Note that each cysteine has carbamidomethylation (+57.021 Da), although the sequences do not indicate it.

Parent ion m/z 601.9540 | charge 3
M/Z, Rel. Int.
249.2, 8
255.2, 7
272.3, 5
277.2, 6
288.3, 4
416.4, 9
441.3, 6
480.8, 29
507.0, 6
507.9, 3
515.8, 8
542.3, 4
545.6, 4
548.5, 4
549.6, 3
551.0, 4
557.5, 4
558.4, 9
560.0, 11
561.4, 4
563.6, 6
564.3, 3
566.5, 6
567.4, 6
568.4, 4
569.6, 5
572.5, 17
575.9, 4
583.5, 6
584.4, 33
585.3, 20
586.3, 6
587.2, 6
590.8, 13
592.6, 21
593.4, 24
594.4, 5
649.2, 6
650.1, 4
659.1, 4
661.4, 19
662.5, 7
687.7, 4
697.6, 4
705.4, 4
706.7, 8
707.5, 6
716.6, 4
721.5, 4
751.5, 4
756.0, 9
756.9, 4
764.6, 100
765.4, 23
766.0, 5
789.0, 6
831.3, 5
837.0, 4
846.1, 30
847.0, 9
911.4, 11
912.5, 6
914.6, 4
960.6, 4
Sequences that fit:
1. IYDDSHQGNITEVNAK, 99%
Elemental formula: C76H118N22O29; Precursor error: -1.8 ppm; Neutral mass: 1802.840 Da; Order not fixed by the main ion series: D3-N9, T11-K16
Peaks accounted for: 661.4: y6 | 764.6: y14 2+ | 846.1: y15 2+ | 277.2: b2 | 515.8: b9 2+ | 572.5: b10 2+ | 542.3: y5-H2O | 249.2: a2 | 662.5: y6 M+1

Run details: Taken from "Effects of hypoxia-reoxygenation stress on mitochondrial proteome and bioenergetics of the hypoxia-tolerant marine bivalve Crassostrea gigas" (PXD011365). The biological source of the sample is Magallana gigas. Conditions of this sample: material: gill mitochondria; extract: phosphoprotein-enriched mitochondrial proteins. Enzyme: trypsin. Expect fragment mass errors of up to 0.5 m/z.